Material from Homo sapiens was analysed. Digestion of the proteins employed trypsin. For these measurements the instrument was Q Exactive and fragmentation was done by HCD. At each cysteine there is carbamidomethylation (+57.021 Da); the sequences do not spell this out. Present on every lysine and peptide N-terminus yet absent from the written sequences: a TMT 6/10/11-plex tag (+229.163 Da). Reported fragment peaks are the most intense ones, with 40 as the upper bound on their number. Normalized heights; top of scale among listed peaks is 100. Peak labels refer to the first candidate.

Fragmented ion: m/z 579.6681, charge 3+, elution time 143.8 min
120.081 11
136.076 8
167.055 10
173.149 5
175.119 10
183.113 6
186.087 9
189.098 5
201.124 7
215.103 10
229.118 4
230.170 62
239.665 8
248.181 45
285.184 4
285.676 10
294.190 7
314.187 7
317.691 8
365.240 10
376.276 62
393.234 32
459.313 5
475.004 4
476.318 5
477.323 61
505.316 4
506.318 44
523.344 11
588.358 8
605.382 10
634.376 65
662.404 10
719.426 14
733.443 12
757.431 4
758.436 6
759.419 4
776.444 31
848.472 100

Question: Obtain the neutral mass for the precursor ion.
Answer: Mass (neutral) 1735.982 Da, computed as (m/z − 1.00728) × 3.

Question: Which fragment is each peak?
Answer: {"imm. Y": 136.076, "int(GQ)": 186.087, "int(DI-CO)": 201.124, "int(VD)": 215.103, "int(DI)": 229.118, "tag ion": 230.170, "y3-H2O++": 294.190, "a1": 365.240, "y1": 376.276, "b1": 393.234, "y2-H2O": 459.313, "y2": 477.323, "b2": 506.318, "y3-NH3": 588.358, "y3": 605.382, "b3": 634.376, "y4": 662.404, "y5": 719.426, "b4": 733.443, "y6-H2O": 758.436, "y6-NH3": 759.419, "y6": 776.444, "b5": 848.472}

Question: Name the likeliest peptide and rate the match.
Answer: YIQVDIGGGQTK
Probability: 99%

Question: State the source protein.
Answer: Endoplasmic reticulum chaperone BiP (HSPA5, P11021), residues 127 to 138.